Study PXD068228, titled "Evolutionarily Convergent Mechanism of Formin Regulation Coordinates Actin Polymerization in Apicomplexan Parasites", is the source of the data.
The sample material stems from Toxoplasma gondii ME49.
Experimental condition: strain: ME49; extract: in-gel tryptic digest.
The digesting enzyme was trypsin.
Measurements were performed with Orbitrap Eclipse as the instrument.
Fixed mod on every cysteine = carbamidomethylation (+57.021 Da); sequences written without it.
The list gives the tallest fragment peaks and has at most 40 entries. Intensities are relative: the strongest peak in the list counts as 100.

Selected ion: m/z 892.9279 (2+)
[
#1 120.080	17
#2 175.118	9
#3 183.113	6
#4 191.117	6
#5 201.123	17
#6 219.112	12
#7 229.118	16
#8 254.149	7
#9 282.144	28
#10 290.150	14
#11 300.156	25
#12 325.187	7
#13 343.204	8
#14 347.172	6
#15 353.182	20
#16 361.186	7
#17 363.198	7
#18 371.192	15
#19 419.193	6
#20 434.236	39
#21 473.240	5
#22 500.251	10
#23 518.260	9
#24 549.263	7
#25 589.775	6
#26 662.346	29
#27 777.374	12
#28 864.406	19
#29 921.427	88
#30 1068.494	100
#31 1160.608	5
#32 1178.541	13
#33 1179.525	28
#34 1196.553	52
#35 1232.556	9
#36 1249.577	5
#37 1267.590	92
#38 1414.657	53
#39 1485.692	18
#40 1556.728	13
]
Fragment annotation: y1 (175.118) | y3 (363.198) | y4 (434.236) | y5 (549.263) | y6 (662.346) | y7 (777.374) | y8 (864.406) | y9 (921.427) | y10 (1068.494) | y11 (1196.553) | y12 (1267.590) | y13 (1414.657) | y14 (1485.692) | y15 (1556.728) | b2 (229.118) | b3 (300.156) | b4 (371.192) | b5 (518.260) | y11-H2O (1178.541) | y11-NH3 (1179.525) | y11-H2O++ (589.775) | y12-H2O (1249.577) | b3-H2O (282.144) | b4-H2O (353.182) | b5-H2O (500.251) | a2 (201.123) | internal AF-CO (191.117) | internal AF (219.112) | internal AAF (290.150) | internal FAQ (347.172) | internal AAFA (361.186) | imm(F) (120.080)
Peptide: EVAAFAQFGSDLDASTR
Estimated confidence: almost certain
Modifications: none
Calculated mass: 1783.8377 Da
Precursor error: +2.0 ppm
Bond coverage: 14 of 16
Species: Toxoplasma gondii
Neutral mass: 1783.841 Da
Order taken from the database: E1-V2, S15-T16